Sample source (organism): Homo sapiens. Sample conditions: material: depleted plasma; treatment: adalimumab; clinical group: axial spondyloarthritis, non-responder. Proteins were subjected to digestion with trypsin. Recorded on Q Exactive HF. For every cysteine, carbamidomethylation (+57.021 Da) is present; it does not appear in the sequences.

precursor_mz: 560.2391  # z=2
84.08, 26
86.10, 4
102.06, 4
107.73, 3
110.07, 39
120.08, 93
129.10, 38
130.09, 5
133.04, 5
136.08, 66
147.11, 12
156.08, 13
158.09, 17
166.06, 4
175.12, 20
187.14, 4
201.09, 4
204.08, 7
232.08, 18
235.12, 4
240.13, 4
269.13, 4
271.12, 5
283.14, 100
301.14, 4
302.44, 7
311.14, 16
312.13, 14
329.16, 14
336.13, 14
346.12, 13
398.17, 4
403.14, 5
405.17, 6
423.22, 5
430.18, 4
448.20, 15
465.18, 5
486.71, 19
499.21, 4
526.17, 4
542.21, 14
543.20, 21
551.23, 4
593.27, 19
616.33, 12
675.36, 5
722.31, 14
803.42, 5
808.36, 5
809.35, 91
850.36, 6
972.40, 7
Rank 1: no confident match
Neutral mass: 1118.464 Da